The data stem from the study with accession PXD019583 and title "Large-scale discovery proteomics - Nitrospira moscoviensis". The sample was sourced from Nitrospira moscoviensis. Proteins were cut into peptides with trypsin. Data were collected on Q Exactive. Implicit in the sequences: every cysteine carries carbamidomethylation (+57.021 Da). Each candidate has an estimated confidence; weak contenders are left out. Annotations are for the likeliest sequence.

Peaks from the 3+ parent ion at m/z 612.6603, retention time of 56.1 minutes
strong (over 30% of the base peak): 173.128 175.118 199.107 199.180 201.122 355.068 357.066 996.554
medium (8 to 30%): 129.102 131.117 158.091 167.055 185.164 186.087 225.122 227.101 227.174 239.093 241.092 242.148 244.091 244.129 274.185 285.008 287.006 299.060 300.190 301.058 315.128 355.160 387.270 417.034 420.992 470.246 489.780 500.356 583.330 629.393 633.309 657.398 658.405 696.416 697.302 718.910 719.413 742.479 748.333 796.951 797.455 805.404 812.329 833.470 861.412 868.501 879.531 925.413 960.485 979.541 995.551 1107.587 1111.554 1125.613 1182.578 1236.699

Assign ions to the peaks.
199.180 [a2], 175.118 [y1], 227.174 [b2], 833.470 [y7], 583.330 [y5], 470.246 [y4], 1111.554 [y9], 696.416 [y6], 244.091 [internal GGE], 315.128 [internal AGGE], 805.404 [y15++], 186.087 [internal AGG], 158.091 [y1-NH3]

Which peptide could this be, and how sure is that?
ILAGGELADYHLLHSAR
Match confidence: near certain
Looks chimeric with: LQGVSINDKHIEIIVR, 3+, precursor 612.02. Ions: 242.148 [b2], 274.185 [y2], 387.270 [y3], 500.356 [y4], 629.393 [y5], 742.479 [y6], 879.531 [y7], 1236.699 [y10]